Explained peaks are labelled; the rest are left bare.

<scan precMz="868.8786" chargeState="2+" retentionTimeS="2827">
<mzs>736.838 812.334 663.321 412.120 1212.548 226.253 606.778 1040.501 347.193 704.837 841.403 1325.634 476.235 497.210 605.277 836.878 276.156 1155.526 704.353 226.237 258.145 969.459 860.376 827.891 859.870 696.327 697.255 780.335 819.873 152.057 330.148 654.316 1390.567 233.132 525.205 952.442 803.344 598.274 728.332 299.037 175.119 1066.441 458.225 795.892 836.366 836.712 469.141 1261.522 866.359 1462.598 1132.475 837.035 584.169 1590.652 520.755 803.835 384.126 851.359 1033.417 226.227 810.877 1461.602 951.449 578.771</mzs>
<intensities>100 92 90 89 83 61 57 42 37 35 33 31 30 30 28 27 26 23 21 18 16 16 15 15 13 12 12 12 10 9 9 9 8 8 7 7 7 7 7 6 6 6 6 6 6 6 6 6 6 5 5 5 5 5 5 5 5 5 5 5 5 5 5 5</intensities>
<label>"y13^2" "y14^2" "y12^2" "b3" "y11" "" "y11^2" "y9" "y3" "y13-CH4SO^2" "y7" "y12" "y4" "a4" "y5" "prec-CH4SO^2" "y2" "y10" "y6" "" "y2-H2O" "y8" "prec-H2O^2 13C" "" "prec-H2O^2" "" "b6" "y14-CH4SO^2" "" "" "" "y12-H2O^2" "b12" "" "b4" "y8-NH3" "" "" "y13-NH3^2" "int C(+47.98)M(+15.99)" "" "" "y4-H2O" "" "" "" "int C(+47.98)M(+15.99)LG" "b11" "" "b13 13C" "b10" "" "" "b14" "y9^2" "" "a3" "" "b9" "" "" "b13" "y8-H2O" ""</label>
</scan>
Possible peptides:
1) IC(+47.98)M(+15.99)LGDAQHVEEAEK - 90%
PTMs: trioxidation on C2 and oxidation on M3
Molecular formula: C69H113N19O29S2
Theoretical neutral mass: 1735.7393 Da
Precursor mass error: +1.9 ppm
Observed mass: 1735.743 Da
Order taken from the database: none

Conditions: Species sampled: Arabidopsis thaliana. The enzyme used for digestion was trypsin. MS2 spectra: HCD, acquired on Q Exactive.